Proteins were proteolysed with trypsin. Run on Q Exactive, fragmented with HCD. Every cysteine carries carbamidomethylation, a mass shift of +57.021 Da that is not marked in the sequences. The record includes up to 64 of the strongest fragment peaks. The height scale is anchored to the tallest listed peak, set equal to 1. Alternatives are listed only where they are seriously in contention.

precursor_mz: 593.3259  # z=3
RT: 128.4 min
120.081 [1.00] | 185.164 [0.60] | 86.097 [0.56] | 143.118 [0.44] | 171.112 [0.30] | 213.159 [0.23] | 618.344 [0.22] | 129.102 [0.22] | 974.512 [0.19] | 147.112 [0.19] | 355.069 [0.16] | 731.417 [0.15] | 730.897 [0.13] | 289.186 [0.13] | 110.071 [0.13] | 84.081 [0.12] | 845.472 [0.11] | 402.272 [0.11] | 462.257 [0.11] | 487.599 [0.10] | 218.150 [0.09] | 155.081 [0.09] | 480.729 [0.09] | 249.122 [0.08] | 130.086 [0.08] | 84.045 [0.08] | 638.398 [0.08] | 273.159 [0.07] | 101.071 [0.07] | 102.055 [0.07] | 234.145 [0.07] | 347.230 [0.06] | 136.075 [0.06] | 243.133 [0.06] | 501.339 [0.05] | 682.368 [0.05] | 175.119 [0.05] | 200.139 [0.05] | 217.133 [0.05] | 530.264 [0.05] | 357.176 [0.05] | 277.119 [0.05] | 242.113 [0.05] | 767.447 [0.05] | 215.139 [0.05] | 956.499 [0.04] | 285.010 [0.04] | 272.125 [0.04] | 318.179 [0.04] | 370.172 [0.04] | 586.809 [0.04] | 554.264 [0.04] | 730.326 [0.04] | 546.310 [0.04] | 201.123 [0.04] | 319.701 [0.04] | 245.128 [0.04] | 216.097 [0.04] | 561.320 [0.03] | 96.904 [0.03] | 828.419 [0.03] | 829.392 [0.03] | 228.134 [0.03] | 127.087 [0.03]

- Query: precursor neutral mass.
  In daltons, 1776.956, from (m/z − 1.00728) × 3.

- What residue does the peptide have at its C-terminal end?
  K, that is, lysine.

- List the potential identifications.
  AVFPGSQGGPLEHVIAAK
Reliability: 0.99
Close rivals: nothing close

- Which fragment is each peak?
  84.045	Imm-E-H2O
84.081	Imm-K-NH3
86.097	Imm-L/I
101.071	Imm-Q
102.055	Imm-E
110.071	Imm-H
120.081	Imm-F
127.087	int. PG-CO
129.102	y1-H2O
130.086	y1-NH3
143.118	a2
147.112	y1
155.081	int. PG
171.112	b2
200.139	y2-H2O
201.123	y2-NH3
215.139	int. LE-CO
216.097	int. SQ
217.133	int. FP-CO
218.150	y2
242.113	int. PGS
243.133	int. LE
245.128	int. FP
289.186	y3
318.179	b3
319.701	y6^2
370.172	int. PGSQ
402.272	y4
487.599	y15^3
501.339	y5
546.310	y11^2
638.398	y6
682.368	y14^2
730.897	y15^2
767.447	y7
Apparently also in the isolation window: VLENLGVDLSK (2+, m/z 593.84): b2 213.159, y2 234.145, y3 347.230, y4 462.257, y5 561.320, y6 618.344, y8 845.472, y9 974.512